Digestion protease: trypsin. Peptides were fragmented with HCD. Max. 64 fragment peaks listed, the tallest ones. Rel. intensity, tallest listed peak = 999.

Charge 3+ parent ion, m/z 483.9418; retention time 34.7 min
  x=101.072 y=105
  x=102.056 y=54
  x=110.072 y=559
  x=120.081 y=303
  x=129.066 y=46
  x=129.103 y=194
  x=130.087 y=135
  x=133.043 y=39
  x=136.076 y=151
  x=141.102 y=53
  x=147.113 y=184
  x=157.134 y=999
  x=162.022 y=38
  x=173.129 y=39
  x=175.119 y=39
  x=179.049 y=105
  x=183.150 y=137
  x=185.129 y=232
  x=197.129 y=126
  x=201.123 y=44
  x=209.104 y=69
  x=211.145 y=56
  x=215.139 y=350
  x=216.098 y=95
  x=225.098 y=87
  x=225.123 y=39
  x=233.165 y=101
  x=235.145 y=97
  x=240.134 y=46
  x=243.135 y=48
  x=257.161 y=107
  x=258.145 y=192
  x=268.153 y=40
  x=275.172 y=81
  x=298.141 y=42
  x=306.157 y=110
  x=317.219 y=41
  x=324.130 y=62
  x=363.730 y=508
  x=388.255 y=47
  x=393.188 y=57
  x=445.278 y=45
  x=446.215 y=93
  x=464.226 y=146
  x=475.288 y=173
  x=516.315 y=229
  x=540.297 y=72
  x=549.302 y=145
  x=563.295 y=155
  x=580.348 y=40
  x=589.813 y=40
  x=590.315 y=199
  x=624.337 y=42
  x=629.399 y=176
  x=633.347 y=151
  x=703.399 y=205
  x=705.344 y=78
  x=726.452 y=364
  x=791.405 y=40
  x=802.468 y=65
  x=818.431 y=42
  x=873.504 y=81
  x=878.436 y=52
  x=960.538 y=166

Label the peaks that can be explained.
147.11 y1
275.17 y2
388.26 y3
475.29 y4
590.32 y5
703.40 y6
802.47 y7
873.50 y8
960.54 y9
549.30 y10²⁺
633.35 y12²⁺
185.13 b2
129.10 y1-H2O
130.09 y1-NH3
257.16 y2-H2O
258.15 y2-NH3
540.30 y10-H2O²⁺
624.34 y12-H2O²⁺
157.13 a2
173.13 int. SL-CO
183.15 int. LP-CO
201.12 int. SL
209.10 int. AH
211.15 int. LP
225.10 int. HS
306.16 int. PAH
393.19 int. PAHS
464.23 int. PAHSA
563.30 int. PAHSAV
101.07 imm(Q)
110.07 imm(H)

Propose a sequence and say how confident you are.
{"ALPAHSAVLDSLQK": 0.99}
Probable co-eluting peptide: ELPLAQGIK/2 at m/z 484.79, with b2 243.14, y3 317.22, y4 445.28, y5 516.32, y6 629.40, y7 726.45